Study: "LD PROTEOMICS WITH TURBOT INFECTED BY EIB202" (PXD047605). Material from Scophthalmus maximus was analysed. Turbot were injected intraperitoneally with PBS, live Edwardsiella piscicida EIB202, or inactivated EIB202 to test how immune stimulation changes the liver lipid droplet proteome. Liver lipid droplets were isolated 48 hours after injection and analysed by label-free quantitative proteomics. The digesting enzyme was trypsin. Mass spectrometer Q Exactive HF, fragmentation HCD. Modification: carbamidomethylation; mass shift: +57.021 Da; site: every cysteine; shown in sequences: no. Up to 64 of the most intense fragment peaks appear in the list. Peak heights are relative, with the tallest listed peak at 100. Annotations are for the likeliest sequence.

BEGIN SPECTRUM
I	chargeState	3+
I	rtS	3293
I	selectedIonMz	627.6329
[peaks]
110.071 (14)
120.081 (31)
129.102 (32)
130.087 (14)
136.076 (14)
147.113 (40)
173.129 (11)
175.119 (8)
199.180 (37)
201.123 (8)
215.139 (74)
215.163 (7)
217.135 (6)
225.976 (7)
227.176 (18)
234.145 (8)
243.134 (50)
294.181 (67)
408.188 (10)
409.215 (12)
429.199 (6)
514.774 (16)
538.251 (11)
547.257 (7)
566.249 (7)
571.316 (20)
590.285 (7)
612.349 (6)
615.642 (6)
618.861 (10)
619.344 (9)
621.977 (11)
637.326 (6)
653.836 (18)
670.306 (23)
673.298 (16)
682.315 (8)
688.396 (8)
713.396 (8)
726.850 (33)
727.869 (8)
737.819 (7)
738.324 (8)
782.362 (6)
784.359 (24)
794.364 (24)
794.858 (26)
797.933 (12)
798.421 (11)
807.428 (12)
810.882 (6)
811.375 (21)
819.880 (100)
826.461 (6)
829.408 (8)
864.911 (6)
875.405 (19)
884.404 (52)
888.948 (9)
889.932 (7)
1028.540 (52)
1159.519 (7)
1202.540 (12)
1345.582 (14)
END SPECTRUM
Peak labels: -
Proposed peptide: unidentified
Neutral mass: 1879.877 Da